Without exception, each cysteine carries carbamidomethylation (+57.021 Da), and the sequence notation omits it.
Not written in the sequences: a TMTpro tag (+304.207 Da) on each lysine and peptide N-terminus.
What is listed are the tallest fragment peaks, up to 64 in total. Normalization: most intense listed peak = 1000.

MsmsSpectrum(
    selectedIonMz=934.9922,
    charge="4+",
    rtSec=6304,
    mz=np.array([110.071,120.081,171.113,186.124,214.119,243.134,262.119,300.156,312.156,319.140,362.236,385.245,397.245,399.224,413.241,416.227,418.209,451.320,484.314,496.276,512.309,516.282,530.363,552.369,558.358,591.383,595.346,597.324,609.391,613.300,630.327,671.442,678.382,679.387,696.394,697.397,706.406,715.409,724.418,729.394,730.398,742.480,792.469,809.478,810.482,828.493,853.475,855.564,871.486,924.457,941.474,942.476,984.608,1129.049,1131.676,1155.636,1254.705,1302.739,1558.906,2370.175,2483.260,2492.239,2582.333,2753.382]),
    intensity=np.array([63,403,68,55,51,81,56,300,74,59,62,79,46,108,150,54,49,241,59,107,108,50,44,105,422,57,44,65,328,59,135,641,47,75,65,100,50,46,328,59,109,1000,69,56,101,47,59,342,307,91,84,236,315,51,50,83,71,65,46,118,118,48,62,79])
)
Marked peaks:
451.320,y1 +K
552.369,y2 +T
609.391,y3 +G
724.418,y4 +N[Deamidated]
871.486,y5 +F
1155.636,y8 +NGL
1254.705,y9 +V
2492.239,y20
362.236,b1 +G
558.358,b3 +PV
671.442,b4 +I
742.480,b5 +A
855.564,b6 +L
984.608,b7 +E
1131.676,b8 +F
1302.739,b10 +NG
1129.049,b18++
2370.175,b19 +L
2483.260,b20 +I
2582.333,b21 +V
2753.382,b23 +NG
591.383,y3-H2O
706.406,y4-H2O
853.475,y5-H2O
530.363,a3
171.113,internal AV
186.124,internal VN-CO
214.119,internal VN
243.134,internal LE
262.119,internal FN
319.140,internal FNG
110.071,imm H
120.081,imm F
Best match: GPVIALEFNGDDAVQECHLIVNGLFN[Deamidated]GTK
Reliability: 99%
Alternatives: none found
Mods: deamidation on N26; Molecular formula: C154[13C]14H264N38[15N]4O51S; Calculated mass: 3735.9427 Da; Intensity explained: 68%; Bonds covered: 19 of 28; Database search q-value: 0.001; Measured neutral mass: 3735.940 Da; Stretches of unproven order: P2-V3, D11-H18, N22-G23

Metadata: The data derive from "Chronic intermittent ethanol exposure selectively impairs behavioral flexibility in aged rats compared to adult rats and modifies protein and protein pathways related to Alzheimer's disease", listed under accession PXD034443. Species: Rattus norvegicus. Recorded for this sample: material: hippocampus; time: young adult (8 weeks old at start); tmt mix: ethanol gavage and water gavage rats; fraction: 3. The proteins underwent trypsin digestion. Spectra were acquired on Q Exactive HF.